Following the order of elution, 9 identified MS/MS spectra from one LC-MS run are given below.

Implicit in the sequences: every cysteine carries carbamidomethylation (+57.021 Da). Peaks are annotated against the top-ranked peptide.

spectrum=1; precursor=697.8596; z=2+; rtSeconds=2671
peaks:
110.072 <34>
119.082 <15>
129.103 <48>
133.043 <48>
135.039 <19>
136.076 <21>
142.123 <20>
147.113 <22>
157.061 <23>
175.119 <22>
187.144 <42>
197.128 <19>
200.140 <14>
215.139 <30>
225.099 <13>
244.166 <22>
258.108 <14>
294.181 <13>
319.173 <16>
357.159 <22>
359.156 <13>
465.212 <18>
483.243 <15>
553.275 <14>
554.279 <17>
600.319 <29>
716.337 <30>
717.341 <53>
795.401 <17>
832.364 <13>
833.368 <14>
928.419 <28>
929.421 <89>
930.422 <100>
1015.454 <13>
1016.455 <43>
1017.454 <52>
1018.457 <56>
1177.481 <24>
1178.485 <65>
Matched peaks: 147.113: y1 +K, 244.166: y2 +P, 600.319: y5 +PVC, 225.099: b2 +HS, 795.401: b7, 129.103: y1-18, 110.072: H immonium, 133.043: C(cam) immonium
Match: HSQSELIPVCPK [high]
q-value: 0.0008 | Organism: Tenebrio molitor | Measured neutral mass: 1393.705 Da

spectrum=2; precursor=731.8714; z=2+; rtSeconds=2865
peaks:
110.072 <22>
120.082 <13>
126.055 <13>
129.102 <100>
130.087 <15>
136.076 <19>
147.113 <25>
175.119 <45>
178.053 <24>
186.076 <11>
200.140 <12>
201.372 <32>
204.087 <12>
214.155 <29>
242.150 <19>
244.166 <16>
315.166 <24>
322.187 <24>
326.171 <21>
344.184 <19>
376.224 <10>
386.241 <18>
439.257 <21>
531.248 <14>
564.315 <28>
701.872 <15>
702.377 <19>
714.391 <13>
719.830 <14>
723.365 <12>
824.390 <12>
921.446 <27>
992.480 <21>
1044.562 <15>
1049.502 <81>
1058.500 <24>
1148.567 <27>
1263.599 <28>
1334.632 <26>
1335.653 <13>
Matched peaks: 175.119: y1 +R, 322.187: y2 +F, 564.315: y4 +LE, 921.446: y8, 992.480: y9 +A, 1049.502: y10 +G, 1148.567: y11 +V, 1263.599: y12 +D, 1334.632: y13 +A, 200.140: b2 +KA, 315.166: b3 +D, 120.082: F immonium
Match: KADVGAGNADLEFR [very high]
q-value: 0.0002 | Organism: Tenebrio molitor | Measured neutral mass: 1461.728 Da

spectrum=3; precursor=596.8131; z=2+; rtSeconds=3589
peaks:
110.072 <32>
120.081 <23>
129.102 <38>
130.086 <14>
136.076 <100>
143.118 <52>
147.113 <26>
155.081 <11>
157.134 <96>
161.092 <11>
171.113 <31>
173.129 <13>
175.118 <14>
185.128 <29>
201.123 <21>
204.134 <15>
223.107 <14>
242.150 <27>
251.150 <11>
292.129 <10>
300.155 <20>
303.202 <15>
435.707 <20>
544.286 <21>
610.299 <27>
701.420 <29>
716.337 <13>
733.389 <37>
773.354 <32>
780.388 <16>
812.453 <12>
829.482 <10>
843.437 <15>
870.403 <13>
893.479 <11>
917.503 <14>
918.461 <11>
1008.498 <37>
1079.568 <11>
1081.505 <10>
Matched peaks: 147.113: y1 +K, 780.388: y6, 893.479: y7 +L, 1008.498: y8 +D, 185.128: b2 +AI, 300.155: b3 +D, 129.102: y1-18, 130.086: y1-17, 157.134: a2, 136.076: Y immonium
Match: AIDLNQEVYK [high]
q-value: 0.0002 | Organism: Tenebrio molitor | Measured neutral mass: 1191.612 Da
Probably co-isolated: ISYQGEVIVGK, charge 2, m/z 596.83; its peaks: 201.123: b2, 204.134: y2, 303.202: y3, 701.420: y7, 829.482: y8, 1079.568: y10

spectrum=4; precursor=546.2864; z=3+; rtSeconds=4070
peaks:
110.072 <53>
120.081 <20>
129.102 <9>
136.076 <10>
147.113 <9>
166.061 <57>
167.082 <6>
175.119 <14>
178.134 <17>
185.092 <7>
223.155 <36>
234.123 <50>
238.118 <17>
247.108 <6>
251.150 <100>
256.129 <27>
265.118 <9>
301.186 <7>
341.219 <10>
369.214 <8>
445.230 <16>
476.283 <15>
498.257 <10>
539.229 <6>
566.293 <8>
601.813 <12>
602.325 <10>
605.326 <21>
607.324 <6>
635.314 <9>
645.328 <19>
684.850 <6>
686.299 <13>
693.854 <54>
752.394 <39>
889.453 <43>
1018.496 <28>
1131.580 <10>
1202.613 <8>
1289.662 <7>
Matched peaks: 175.119: y1 +R, 476.283: y4 +TSL, 605.326: y5 +E, 752.394: y6 +F, 889.453: y7 +H, 445.230: y7^2, 1018.496: y8 +E, 1131.580: y9 +L, 566.293: y9^2, 1202.613: y10 +A, 601.813: y10^2, 645.328: y11^2 +S, 693.854: y12^2 +P, 251.150: b2 +LH, 684.850: y12-18^2, 223.155: a2, 167.082: int(PS-18), 185.092: int(PS), 238.118: int(PSA-18), 256.129: int(PSA), 369.214: int(PSAL), 498.257: int(PSALE), 635.314: int(PSALEH), 110.072: H immonium, 120.081: F immonium
Match: LHPSALEHFETSLR [very high]
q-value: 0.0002 | Measured neutral mass: 1635.837 Da

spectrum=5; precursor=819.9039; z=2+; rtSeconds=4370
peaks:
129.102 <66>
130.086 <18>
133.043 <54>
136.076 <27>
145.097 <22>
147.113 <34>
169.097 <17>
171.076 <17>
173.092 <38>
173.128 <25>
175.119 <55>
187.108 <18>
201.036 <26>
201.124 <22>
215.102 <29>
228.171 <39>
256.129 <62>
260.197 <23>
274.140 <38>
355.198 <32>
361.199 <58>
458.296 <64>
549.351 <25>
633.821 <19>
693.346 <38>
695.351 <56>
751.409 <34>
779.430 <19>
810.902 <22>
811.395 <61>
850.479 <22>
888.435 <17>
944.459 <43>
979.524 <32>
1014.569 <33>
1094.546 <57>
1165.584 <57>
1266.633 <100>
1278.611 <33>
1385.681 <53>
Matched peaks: 175.119: y1 +R, 361.199: y2 +W, 944.459: y7, 695.351: b5, 1278.611: b10, 810.902: precursor-18^2, 811.395: precursor-17^2, 136.076: Y immonium
Match: RIYFDQQTPEWR [high]
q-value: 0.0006 | Organism: Tenebrio molitor | Measured neutral mass: 1637.793 Da
Probably co-isolated: TATVTADEVSDFVKR, charge 2, m/z 819.92; its peaks: 173.092: b2, 274.140: b3, 549.351: y4, 751.409: y6, 850.479: y7, 888.435: b9, 979.524: y8, 1094.546: y9, 1165.584: y10, 1266.633: y11

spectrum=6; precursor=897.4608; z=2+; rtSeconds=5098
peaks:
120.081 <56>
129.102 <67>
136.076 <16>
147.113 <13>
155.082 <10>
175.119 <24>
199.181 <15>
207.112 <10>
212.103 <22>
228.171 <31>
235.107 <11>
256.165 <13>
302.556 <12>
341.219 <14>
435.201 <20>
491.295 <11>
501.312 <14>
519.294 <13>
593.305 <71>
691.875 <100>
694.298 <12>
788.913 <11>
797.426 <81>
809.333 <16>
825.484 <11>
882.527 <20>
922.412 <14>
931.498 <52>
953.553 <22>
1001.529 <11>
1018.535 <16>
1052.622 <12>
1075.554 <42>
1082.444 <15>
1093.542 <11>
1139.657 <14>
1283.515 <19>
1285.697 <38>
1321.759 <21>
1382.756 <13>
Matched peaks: 175.119: y1 +R, 593.305: y5, 931.498: y8 +PQL, 1018.535: y9 +S, 1075.554: y10 +G, 1285.697: y12 +PL, 1382.756: y13 +P, 691.875: y13^2, 797.426: y16^2 +PGG, 788.913: y16-17^2, 155.082: int(PG), 212.103: int(PGG), 519.294: int(PGGPPL), 136.076: Y immonium
Match: AEPGGPPLGSPQLPGYTR [high]
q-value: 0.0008 | Organism: Tenebrio molitor | Measured neutral mass: 1792.907 Da

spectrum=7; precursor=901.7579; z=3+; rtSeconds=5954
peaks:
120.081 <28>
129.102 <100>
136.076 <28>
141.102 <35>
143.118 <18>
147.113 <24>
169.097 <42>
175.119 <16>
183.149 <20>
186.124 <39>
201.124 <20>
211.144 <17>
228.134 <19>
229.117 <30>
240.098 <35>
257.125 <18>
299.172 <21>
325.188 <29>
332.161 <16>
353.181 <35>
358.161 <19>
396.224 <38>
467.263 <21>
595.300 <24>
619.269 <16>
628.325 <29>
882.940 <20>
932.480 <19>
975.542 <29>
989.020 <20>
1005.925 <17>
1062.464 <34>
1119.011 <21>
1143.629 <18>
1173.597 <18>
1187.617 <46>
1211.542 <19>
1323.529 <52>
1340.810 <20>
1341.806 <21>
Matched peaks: 147.113: y1 +K, 628.325: y5, 1323.529: y10, 1005.925: y16^2, 1062.464: y17^2 +I, 1119.011: y18^2 +I, 1211.542: y20^2 +NA, 169.097: b2 +AP, 396.224: b4 +LN, 467.263: b5 +A, 129.102: y1-18, 141.102: a2, 299.172: int(LNA), 325.188: int(PLN), 358.161: int(IED), 136.076: Y immonium
Match: APLNAIIEDLSDKPCYCDHACLK [high]
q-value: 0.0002 | Organism: Tenebrio molitor | Measured neutral mass: 2702.252 Da

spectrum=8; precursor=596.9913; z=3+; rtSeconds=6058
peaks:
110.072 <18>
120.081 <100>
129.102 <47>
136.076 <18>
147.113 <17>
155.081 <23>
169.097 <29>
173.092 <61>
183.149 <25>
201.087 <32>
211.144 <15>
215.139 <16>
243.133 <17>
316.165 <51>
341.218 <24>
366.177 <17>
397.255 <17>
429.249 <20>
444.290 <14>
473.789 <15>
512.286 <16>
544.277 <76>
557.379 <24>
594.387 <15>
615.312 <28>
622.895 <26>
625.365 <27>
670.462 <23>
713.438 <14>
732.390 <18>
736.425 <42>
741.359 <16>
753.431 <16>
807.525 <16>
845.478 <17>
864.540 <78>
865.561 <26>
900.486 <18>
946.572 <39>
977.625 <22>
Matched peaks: 444.290: y4, 557.379: y5 +L, 670.462: y6 +L, 807.525: y7 +H, 864.540: y8 +G, 977.625: y9 +L, 594.387: y11^2 +PL, 622.895: y12^2 +G, 201.087: b2 +AE, 173.092: a2, 110.072: H immonium
Match: AEDNDGPLLGHLLVVAR [very high]
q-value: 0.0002 | Organism: Tenebrio molitor | Measured neutral mass: 1787.952 Da

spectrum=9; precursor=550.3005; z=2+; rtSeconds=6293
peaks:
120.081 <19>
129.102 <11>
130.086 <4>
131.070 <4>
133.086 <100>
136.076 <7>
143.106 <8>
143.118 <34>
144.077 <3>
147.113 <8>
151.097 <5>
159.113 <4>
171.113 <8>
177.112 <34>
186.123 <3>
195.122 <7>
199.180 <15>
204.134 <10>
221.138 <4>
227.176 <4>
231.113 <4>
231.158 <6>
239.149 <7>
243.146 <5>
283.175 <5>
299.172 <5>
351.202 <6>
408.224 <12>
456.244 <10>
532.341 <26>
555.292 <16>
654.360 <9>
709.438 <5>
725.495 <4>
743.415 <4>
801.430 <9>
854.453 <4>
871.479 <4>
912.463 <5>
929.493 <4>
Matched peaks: 147.113: y1 +K, 204.134: y2 +G, 351.202: y3 +F, 408.224: y4 +G, 555.292: y5 +F, 654.360: y6 +V, 801.430: y7 +F, 929.493: y8 +Q, 171.113: b2 +GI, 299.172: b3 +Q, 129.102: y1-18, 130.086: y1-17, 186.123: y2-18, 912.463: y8-17, 143.118: a2, 120.081: F immonium
Match: GIQFVFGFGK [very high]
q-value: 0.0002 | Measured neutral mass: 1098.586 Da

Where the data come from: Organism: Tenebrio molitor. The sample: material: ovary; time: 1 days post-eclosion. Proteolytic enzyme: trypsin. MS2 spectra: HCD, acquired on Q Exactive HF.